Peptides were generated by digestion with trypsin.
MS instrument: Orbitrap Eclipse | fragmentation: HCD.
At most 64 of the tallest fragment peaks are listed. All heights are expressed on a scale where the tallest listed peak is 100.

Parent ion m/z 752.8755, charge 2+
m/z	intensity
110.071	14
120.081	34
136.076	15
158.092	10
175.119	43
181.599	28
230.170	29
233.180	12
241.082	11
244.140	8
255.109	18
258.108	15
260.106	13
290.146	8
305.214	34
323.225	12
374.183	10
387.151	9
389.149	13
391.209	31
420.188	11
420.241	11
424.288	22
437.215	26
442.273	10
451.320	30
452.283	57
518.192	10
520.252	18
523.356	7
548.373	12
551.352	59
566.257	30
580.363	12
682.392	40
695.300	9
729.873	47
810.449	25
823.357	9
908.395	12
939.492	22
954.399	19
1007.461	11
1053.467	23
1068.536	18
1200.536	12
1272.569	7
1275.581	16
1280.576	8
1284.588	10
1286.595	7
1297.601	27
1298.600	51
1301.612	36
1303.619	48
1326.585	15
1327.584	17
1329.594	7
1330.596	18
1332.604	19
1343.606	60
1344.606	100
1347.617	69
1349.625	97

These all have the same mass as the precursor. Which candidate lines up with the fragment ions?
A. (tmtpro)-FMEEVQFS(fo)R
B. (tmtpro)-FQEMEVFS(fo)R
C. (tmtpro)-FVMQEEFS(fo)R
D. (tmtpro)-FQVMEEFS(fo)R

C, sequence (tmtpro)-FVMQEEFS(fo)R.

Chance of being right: 90%
What each peak is: y1 at 175.119, y2 at 290.146, y3 at 437.215, y4 at 566.257, y5 at 695.300, y6 at 823.357, y7 at 954.399, y8 at 1053.467, b1 at 452.283, b2 at 551.352, b3 at 682.392, b4 at 810.449, b5 at 939.492, b6 at 1068.536, y1-NH3 at 158.092, y3-NH3 at 420.188, a1 at 424.288, a2 at 523.356, QEE internal at 387.151, MQE internal at 389.149, MQEE internal at 518.192, imm(F) at 120.081, intact tag at 305.214